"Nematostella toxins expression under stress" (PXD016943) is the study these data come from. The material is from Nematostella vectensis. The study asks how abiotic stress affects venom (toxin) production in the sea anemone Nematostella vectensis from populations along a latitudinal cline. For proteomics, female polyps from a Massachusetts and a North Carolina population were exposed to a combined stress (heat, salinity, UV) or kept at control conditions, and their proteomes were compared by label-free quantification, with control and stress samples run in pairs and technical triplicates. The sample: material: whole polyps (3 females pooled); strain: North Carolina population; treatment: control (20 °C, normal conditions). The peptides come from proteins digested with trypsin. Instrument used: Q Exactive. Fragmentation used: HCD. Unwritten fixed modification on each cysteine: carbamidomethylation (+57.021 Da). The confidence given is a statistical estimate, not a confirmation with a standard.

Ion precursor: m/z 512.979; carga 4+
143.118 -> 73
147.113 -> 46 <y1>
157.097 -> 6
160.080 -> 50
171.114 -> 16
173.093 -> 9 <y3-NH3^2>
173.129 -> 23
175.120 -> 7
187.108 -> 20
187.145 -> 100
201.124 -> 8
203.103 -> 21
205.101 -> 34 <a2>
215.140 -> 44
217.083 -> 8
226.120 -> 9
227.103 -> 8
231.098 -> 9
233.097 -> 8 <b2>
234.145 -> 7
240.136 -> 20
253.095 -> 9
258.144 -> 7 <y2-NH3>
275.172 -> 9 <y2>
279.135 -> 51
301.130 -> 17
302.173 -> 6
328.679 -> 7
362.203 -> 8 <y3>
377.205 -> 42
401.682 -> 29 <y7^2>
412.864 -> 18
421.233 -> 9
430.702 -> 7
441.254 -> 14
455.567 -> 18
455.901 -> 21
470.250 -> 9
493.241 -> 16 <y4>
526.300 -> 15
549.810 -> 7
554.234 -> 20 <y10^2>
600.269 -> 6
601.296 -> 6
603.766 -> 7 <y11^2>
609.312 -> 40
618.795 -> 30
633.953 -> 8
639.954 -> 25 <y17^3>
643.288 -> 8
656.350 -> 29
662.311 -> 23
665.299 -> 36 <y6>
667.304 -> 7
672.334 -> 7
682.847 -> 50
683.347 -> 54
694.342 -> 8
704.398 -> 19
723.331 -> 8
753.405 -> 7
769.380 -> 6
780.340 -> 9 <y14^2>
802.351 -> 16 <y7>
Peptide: MTEKDHTVSSMHGDMSQK
Conf.: 0.99
Also possible: none found
Mods: none
Matched intensity: 22%
Source protein: RNA helicase (NEMVEDRAFT_v1g236625, A7RTJ5)
Location: 298-315
Observed mass: 2047.887 Da
Order not shown by the fragments: E3-K4, D5-T7, S9-M11, G13-D14